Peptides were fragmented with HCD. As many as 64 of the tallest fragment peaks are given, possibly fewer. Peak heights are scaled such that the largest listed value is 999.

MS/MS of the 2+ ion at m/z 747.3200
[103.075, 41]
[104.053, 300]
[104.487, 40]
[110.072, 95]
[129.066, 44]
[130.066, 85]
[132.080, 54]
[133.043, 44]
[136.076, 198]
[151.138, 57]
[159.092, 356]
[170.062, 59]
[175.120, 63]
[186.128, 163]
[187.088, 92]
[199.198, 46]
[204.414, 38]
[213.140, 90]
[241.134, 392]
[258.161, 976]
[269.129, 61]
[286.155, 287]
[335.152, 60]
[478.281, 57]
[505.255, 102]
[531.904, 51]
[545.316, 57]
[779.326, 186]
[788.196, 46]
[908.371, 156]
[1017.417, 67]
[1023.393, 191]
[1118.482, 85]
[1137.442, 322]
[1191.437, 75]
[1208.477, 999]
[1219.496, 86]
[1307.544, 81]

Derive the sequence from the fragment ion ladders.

Since the precursor at m/z 747.3200 has charge 2+, its neutral mass is 1492.625 Da.

Starting from water plus a proton (19.018), the y series reads from the C-terminus:
y1 175.120: +156.102 = R
y2 335.152: +160.032 = C(+57.02)
y4 505.255: +170.103 = a gap consistent with A + V, or G + L/I
y6 779.326: +274.071 = a gap consistent with C(+57.02) + N
y7 908.371: +129.045 = E
y8 1023.393: +115.022 = D
y9 1137.442: +114.049 = N
y10 1208.477: +71.035 = A
y11 1307.544: +99.067 = V
The whole peptide (MH+) lies 186.09 above the last y ion, matching W

Result: WVANDE<274.071><170.103>C[Carbamidomethyl]R, incomplete where a mass is shown.

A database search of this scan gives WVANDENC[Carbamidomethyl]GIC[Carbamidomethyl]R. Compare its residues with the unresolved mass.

274.071: NC[Carbamidomethyl], 274.074 by calculation
170.103: GI, 170.106 by calculation
The peptide's calculated mass is 1492.619 Da.

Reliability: 0.99
Interpreted peaks: 175.12 -> y_1, 335.15 -> y_2, 505.26 -> y_4, 779.33 -> y_6, 908.37 -> y_7, 1023.39 -> y_8, 1137.44 -> y_9, 1208.48 -> y_10, 1307.54 -> y_11, 286.16 -> b_2, 258.16 -> a_2, 133.04 -> immonium C(cam), 159.09 -> immonium W